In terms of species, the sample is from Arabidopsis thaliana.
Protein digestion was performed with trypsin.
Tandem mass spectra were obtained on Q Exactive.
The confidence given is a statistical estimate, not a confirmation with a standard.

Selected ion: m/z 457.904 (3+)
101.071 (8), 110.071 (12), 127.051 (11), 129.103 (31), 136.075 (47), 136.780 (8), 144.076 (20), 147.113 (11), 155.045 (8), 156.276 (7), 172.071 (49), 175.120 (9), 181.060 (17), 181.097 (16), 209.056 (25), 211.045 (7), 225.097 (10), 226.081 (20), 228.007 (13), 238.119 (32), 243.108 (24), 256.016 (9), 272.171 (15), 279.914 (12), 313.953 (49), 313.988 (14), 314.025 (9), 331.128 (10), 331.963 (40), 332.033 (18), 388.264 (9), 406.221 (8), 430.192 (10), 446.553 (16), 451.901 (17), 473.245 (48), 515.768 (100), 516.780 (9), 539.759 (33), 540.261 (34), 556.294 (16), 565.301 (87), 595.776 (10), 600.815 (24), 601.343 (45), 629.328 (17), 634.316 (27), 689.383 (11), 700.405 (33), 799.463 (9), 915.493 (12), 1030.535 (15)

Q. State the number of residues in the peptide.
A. A total of 13 residues.

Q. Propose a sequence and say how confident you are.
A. NGAVDSQVKSNPR
Est. probability: 0.99

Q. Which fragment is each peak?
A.
  101.071 Q immonium
  144.076 a2
  155.045 b2-NH3
  172.071 b2
  175.120 y1
  225.097 b3-H2O
  226.081 b3-NH3
  243.108 b3
  272.171 y2
  406.221 y7-NH3 2+
  430.192 internal-VDSQ
  451.901 precursor-H2O 3+
  473.245 y4
  515.768 y9 2+
  556.294 y10-H2O 2+
  565.301 y10 2+
  600.815 y11 2+
  601.343 y5
  629.328 y12 2+
  700.405 y6
  915.493 y8
  1030.535 y9

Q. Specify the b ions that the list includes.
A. b2 and b3.

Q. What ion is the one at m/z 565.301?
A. You are looking at y10 2+ at m/z 565.301, which corresponds to the last 10 residues (VDSQVKSNPR), charge 2+.